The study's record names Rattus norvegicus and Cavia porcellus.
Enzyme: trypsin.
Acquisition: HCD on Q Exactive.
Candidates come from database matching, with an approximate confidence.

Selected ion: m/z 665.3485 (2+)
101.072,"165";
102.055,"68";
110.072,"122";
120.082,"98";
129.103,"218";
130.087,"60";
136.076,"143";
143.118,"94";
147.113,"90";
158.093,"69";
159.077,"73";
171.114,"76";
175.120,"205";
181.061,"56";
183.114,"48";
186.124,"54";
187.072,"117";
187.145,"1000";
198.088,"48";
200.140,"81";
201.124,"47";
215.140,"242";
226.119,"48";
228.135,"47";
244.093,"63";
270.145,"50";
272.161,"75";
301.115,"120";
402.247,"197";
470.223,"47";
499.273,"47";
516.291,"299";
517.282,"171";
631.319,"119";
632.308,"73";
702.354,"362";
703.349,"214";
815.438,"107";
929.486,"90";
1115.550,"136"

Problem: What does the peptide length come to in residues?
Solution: Its length is 13 residues.

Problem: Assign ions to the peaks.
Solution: y1 = 175.120 | y4 = 402.247 | y5 = 516.291 | y6 = 631.319 | y7 = 702.354 | y8 = 815.438 | y9 = 929.486 | y11 = 1115.550 | b2 = 215.140 | b3 = 272.161 | y1-17 = 158.093 | a2 = 187.145 | int. LG-28 = 143.118 | int. GE-28 = 159.077 | int. LG = 171.114 | int. GE = 187.072 | int. NI-28 = 200.140 | int. NI = 228.135 | int. EN = 244.093 | int. GEN = 301.115 | Imm-E = 102.055

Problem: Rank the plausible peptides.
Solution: TLGENIADNGGLR
Assignment confidence: firm, 99%
Close rivals: n/a

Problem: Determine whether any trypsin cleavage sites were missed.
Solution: No missed cleavages.

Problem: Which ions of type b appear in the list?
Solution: b2 and b3.

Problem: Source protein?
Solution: PHEX protein (Phex, O35812, Rattus norvegicus), residues 639 to 651; the same sequence is also encoded elsewhere (other genes: 1).

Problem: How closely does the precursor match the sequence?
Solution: By calculation the m/z is 665.3415, which means an error of +10.5 ppm.